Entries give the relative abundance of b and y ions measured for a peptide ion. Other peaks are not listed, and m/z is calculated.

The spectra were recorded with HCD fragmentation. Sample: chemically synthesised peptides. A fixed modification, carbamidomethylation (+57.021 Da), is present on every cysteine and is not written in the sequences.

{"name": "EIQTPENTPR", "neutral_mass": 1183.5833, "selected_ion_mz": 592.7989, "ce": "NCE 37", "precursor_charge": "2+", "data": {"175.119": [0.03, "y1"], "243.134": [0.04, "b2"], "272.172": [0.10, "y2"], "357.182": [0.14, "y6++"], "371.193": [0.04, "b3"], "373.219": [0.04, "y3"], "487.262": [0.15, "y4"], "616.305": [0.10, "y5"], "713.358": [1.00, "y6"], "814.405": [0.31, "y7"], "942.464": [0.22, "y8"]}}

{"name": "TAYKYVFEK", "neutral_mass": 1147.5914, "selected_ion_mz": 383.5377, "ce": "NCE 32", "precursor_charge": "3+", "data": {"147.113": [0.58, "y1"], "173.092": [0.28, "b2"], "212.116": [0.02, "y3++"], "276.155": [0.40, "y2"], "336.155": [0.03, "b3"], "407.229": [0.16, "y6++"], "423.224": [1.00, "y3"], "464.250": [0.02, "b4"], "488.761": [0.10, "y7++"], "522.292": [0.40, "y4"], "524.279": [0.06, "y8++"], "627.314": [0.08, "b5"], "685.356": [0.87, "y5"], "726.382": [0.01, "b6"], "813.451": [0.38, "y6"], "976.514": [0.02, "y7"]}}

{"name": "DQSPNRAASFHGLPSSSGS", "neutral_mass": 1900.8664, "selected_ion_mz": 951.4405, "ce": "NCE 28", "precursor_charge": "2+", "data": {"244.093": [0.03, "b2"], "337.135": [0.03, "y4"], "424.167": [0.01, "y5"], "521.220": [1.00, "y6"], "606.281": [0.05, "b11++"], "634.304": [0.08, "y7"], "634.792": [0.23, "b12++"], "691.326": [0.35, "y8"], "698.322": [0.02, "b6"], "739.860": [0.04, "b14++"], "769.359": [0.03, "b7"], "783.376": [0.06, "b15++"], "786.382": [0.07, "y16++"], "826.892": [0.05, "b16++"], "828.385": [0.11, "y9"], "829.898": [0.06, "y17++"], "840.396": [0.06, "b8"], "870.408": [0.05, "b17++"], "893.927": [0.24, "y18++"], "898.919": [0.09, "b18++"], "927.428": [0.05, "b9"], "975.453": [0.03, "y10"], "1062.485": [0.03, "y11"], "1074.496": [0.09, "b10"], "1133.522": [0.02, "y12"], "1211.555": [0.14, "b11"], "1268.577": [0.04, "b12"], "1381.661": [0.23, "b13"]}}

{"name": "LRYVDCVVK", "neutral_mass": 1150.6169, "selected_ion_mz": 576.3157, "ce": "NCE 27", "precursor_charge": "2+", "data": {"147.113": [0.60, "y1"], "246.181": [0.40, "y2"], "505.280": [0.60, "y4"], "647.351": [0.80, "b5"], "807.382": [0.40, "b6"], "906.450": [1.00, "b7"], "1005.519": [0.80, "b8"]}}

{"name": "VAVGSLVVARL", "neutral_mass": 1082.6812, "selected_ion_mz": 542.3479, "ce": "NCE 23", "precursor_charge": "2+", "data": {"171.113": [0.74, "b2"], "270.181": [0.29, "b3"], "288.203": [0.09, "y2"], "327.203": [0.12, "b4"], "359.240": [0.20, "y3"], "379.250": [0.02, "y7++"], "414.235": [0.08, "b5"], "457.295": [0.56, "y9++"], "458.309": [0.46, "y4"], "476.801": [0.29, "b10++"], "492.814": [0.08, "y10++"], "527.319": [0.21, "b6"], "557.377": [0.68, "y5"], "626.387": [0.14, "b7"], "670.461": [0.26, "y6"], "725.456": [0.04, "b8"], "757.493": [0.29, "y7"], "796.493": [0.05, "b9"], "814.515": [1.00, "y8"], "913.583": [0.56, "y9"], "984.620": [0.12, "y10"]}}

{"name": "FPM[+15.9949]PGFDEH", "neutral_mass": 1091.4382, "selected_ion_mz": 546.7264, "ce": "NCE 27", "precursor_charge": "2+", "data": {"156.077": [0.25, "y1"], "245.128": [0.11, "b2"], "285.119": [0.18, "y2"], "351.148": [0.04, "y6++"], "392.164": [0.14, "b3"], "400.146": [0.04, "y3"], "424.666": [0.21, "y7++"], "473.192": [1.00, "y8++"], "604.236": [0.09, "y5"], "701.289": [0.94, "y6"], "808.333": [0.11, "b7"], "848.324": [0.18, "y7"], "937.376": [0.07, "b8"], "945.377": [0.03, "y8"]}}

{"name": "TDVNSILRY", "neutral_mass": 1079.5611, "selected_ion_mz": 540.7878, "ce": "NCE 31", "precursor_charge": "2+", "data": {"182.081": [0.16, "y1"], "217.082": [0.93, "b2"], "316.150": [0.15, "b3"], "338.182": [0.19, "y2"], "383.216": [0.02, "y6++"], "430.193": [0.04, "b4"], "432.751": [0.02, "y7++"], "450.251": [0.02, "b8++"], "451.266": [0.32, "y3"], "517.225": [0.03, "b5"], "564.350": [0.22, "y4"], "651.382": [0.54, "y5"], "765.425": [1.00, "y6"], "864.494": [0.46, "y7"], "899.495": [0.02, "b8"], "979.521": [0.10, "y8"]}}

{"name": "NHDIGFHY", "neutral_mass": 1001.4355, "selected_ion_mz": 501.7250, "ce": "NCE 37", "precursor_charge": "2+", "data": {"182.081": [1.00, "y1"], "252.109": [0.42, "b2"], "319.140": [0.65, "y2"], "367.136": [0.34, "b3"], "444.704": [0.08, "y7++"], "466.208": [0.07, "y3"], "480.220": [0.08, "b4"], "523.230": [0.11, "y4"], "537.242": [0.21, "b5"], "636.314": [0.10, "y5"], "684.310": [0.19, "b6"], "751.341": [0.13, "y6"]}}

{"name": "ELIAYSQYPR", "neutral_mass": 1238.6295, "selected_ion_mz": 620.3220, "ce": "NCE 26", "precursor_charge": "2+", "data": {"175.119": [0.02, "y1"], "243.134": [0.55, "b2"], "272.172": [0.16, "y2"], "356.218": [0.19, "b3"], "407.198": [0.06, "y6++"], "427.255": [0.08, "b4"], "435.235": [0.13, "y3"], "442.717": [0.02, "y7++"], "499.259": [0.09, "y8++"], "563.294": [0.12, "y4"], "590.318": [0.02, "b5"], "650.326": [0.67, "y5"], "813.389": [0.78, "y6"], "884.426": [1.00, "y7"], "997.510": [0.34, "y8"]}}

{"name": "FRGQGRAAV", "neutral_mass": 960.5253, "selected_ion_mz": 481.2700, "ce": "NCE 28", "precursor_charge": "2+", "data": {"118.086": [0.13, "y1"], "189.123": [0.15, "y2"], "304.177": [0.21, "b2"], "351.693": [0.37, "b6++"], "387.212": [0.14, "b7++"], "422.730": [0.16, "b8++"], "601.342": [0.07, "y6"], "658.363": [1.00, "y7"]}}

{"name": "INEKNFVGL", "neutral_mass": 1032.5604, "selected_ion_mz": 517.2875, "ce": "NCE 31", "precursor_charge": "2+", "data": {"132.102": [0.57, "y1"], "189.123": [1.00, "y2"], "228.134": [0.26, "b2"], "288.192": [0.08, "y3"], "357.177": [0.10, "b3"], "373.695": [0.04, "b6++"], "485.272": [0.06, "b4"], "549.303": [0.02, "y5"], "599.315": [0.16, "b5"], "677.398": [0.16, "y6"], "746.383": [0.59, "b6"], "806.441": [0.23, "y7"], "845.452": [0.17, "b7"], "902.473": [0.11, "b8"], "920.484": [0.35, "y8"]}}

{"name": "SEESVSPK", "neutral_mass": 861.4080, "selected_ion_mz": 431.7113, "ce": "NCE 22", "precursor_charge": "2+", "data": {"147.113": [0.01, "y1"], "217.082": [0.53, "b2"], "244.166": [0.09, "y2"], "331.198": [0.13, "y3"], "346.124": [0.06, "b3"], "388.195": [0.02, "y7++"], "430.266": [0.05, "y4"], "433.157": [0.02, "b4"], "517.298": [0.24, "y5"], "646.341": [1.00, "y6"], "775.383": [0.04, "y7"]}}